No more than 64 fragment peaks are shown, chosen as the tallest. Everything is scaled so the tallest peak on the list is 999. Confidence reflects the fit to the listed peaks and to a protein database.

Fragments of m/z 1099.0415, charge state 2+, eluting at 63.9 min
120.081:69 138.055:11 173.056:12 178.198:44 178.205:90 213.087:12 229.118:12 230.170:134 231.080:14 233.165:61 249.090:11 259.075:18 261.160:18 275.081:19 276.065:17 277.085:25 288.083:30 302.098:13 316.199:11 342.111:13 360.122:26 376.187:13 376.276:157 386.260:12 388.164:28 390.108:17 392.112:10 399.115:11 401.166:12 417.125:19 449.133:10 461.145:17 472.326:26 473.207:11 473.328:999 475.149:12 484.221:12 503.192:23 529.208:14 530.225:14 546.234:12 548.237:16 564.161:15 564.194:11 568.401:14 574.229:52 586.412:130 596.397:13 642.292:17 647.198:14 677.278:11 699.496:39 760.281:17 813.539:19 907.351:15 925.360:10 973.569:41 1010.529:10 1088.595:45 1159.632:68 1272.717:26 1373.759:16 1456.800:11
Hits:
1) FLDGDEM[+15.9949]TLADC[+57.0215]NLLPK[+229.1629], 0.99
Modified residues: oxidation on M7, carbamidomethylation on C12 and a TMT 6/10/11-plex tag on K17
Chemical formula: C92[13C]4H154N21[15N]O32S2
Precursor error: +1.8 ppm
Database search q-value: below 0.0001
Source protein: Chloride intracellular channel protein 4 (Clic4, Q9QYB1)
Position in protein: 178-194
Organism: Mus musculus
Residues whose order the peaks leave open: F1-L2, G4-D5
Peaks accounted for: imm(F) (120.081), internal-DG (173.056), internal-LD (229.118), whole tag (230.170), internal-M[+15.9949]T-H2O (231.080), a2 (233.165), internal-M[+15.9949]T (249.090), internal-EM[+15.9949]-H2O (259.075), b2 (261.160), internal-C[+57.0215]N (275.081), internal-DC[+57.0215] (276.065), internal-EM[+15.9949] (277.085), internal-DGD (288.083), internal-GDE (302.098), b3 (376.187), y1 (376.276), internal-C[+57.0215]NL (388.164), internal-DC[+57.0215]N (390.108), internal-DEM[+15.9949] (392.112), internal-LDGD (401.166), internal-DGDE (417.125), internal-GDEM[+15.9949] (449.133), internal-ADC[+57.0215]N (461.145), y2 (473.328), internal-DC[+57.0215]NL (503.192), b5-H2O (530.225), b5 (548.237), y3-H2O (568.401), y3 (586.412), b6 (677.278), y4 (699.496), y5 (813.539), b8-H2O (907.351), b8 (925.360), y6 (973.569), y7 (1088.595), y8 (1159.632), y9 (1272.717), y10 (1373.759), y11-CH4SO (1456.800)

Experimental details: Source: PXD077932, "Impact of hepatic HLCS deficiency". Organism: Mus musculus. Experimental condition: run type: fraction series; material: liver; genotype: Hlcs floxed; time: 24 h fasted; tmt mix: eGFP-injected control and iCre-injected Hlcs liver knockout; fraction: 16. Protease: trypsin. Instrument = Orbitrap Fusion Lumos; fragmentation = HCD.